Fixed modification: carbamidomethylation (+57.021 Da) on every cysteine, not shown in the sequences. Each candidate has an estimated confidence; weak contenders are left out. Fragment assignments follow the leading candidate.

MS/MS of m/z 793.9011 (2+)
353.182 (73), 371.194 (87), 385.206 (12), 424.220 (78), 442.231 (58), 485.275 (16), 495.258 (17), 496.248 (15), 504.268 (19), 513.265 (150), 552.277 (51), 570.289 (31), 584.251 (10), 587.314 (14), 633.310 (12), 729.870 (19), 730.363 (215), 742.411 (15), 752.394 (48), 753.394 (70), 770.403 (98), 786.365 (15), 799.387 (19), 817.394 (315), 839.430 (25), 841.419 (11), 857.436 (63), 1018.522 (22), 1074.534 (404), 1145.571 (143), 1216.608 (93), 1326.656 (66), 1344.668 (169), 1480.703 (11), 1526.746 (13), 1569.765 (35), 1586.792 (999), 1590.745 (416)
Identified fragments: y4 = 504.27 | y5 +E = 633.31 | y6 +P = 730.36 | y7 +S = 817.39 | y9 +GK[Lactyl] = 1074.53 | y10 +A = 1145.57 | y11 +A = 1216.61 | y12 +Q = 1344.67 | b3 +ELQ = 371.19 | b4 +A = 442.23 | b5 +A = 513.27 | b6 +G = 570.29 | b7 +K[Lactyl] = 770.40 | b8 +S = 857.44 | y7-H2O = 799.39 | y12-H2O = 1326.66 | b3-H2O = 353.18 | b4-H2O = 424.22 | b5-H2O = 495.26 | b6-H2O = 552.28 | b7-H2O = 752.39 | b8-H2O = 839.43 | a5 = 485.28 | a7 = 742.41 | precursor = 1586.79 | internal K[Lactyl]SP = 385.21
Peptide matches: {"ELQAAGK[Lactyl]SPEDLEK": "75%"}
Neutral mass: 1585.788 Da

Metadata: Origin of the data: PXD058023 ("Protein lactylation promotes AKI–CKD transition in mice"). The specimen is from Mus musculus. The sample: material: kidney. Digested with trypsin. Mass spectrometer used: timsTOF Pro. Where isotope peaks gave a fragment's charge, it was converted to its singly charged m/z.